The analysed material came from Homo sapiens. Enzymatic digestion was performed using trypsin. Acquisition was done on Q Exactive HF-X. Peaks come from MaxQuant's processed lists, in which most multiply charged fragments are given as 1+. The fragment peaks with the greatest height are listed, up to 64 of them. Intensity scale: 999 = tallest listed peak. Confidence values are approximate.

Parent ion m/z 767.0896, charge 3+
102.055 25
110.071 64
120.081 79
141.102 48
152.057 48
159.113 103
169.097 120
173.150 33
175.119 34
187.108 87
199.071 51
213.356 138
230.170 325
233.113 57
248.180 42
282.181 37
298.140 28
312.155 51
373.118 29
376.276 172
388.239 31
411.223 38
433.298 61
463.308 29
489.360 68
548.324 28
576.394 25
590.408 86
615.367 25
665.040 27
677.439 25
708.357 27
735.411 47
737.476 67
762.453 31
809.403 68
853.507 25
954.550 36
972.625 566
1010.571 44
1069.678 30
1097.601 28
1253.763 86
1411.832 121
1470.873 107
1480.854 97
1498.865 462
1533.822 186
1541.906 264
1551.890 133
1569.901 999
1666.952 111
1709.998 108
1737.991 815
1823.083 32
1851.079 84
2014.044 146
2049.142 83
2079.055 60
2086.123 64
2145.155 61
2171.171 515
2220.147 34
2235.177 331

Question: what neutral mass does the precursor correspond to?
Evaluating 3 × (m/z − 1.00728) gives 2298.247 Da.

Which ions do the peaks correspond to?
y(2) +VD at 233.113, b(2) +[TMT6plex]-SA at 388.239, b(4) +VQ at 615.367, b(5) +K[TMT6plex] at 972.625, b(6) +P at 1069.678, b(8) +PS at 1253.763, b(10) +TG at 1411.832, b(11) +S at 1498.865, b(12) +A at 1569.901, b(13) +P at 1666.952, b(14) +A at 1737.991, b(15) +I at 1851.079, b(11)-H2O at 1480.854, b(12)-H2O at 1551.890, b(17)-H2O at 2049.142, a(11) at 1470.873, a(12) at 1541.906, a(14) at 1709.998, a(15) at 1823.083, internal-AP-CO at 141.102, internal-SV-CO at 159.113, internal-AP at 169.097, internal-SV at 187.108, internal-PAI at 282.181, internal-PAIE at 411.223, Imm-E at 102.055, cleaved tag at 230.170

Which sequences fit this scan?
[TMT6plex]-SAVQK[TMT6plex]PPSTGSAPAIESVD
Confidence: firm

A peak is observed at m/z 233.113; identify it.
Peak m/z 233.113 -> y(2): the last 2 residues (VD), charge 1+.

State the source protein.
Gamma-taxilin (TXLNG, Q9NUQ3), residues 510 to 528.

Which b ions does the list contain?
b2, b4, b5, b6, b8, b10, b11, b12, b13, b14 and b15.

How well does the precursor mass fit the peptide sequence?
The calculated m/z equals 767.0897; accordingly, the error equals -0.1 ppm.